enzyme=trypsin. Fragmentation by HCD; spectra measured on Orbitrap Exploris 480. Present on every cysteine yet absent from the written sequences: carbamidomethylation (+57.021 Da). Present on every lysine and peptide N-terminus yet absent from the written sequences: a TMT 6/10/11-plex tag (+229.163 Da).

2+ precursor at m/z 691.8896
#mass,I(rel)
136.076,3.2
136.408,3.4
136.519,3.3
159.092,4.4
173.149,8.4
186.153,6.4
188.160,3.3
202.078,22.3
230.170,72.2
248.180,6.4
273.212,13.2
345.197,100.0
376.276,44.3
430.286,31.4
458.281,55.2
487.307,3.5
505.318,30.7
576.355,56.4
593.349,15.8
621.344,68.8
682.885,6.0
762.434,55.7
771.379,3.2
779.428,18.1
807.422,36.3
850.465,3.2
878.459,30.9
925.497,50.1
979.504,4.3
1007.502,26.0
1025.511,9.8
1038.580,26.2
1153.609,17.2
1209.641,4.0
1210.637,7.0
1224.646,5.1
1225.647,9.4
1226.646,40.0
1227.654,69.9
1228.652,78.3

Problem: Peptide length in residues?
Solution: 7 residues long.

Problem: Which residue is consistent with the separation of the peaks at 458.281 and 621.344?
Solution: With a residue mass of 163.063, tyrosine (Y) matches the gap of 163.063.

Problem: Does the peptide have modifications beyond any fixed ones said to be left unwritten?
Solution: None to report.

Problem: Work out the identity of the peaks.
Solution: y(1) +K (376.276), y(2) +E (505.318), y(3) +A (576.355), y(4) +W (762.434), y(5) +Y (925.497), y(6) +I (1038.580), b(1) +D (345.197), b(2) +I (458.281), b(3) +Y (621.344), b(4) +W (807.422), b(5) +A (878.459), b(6) +E (1007.502), y(2)-H2O (487.307), a(2) (430.286), a(3) (593.349), a(4) (779.428), a(5) (850.465), a(6) (979.504), p-H2O++ (682.885), immonium Y (136.076), immonium W (159.092), cleaved tag (230.170)

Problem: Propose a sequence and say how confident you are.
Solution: DIYWAEK - 99%

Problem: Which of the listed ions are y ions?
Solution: y1, y2, y3, y4, y5 and y6.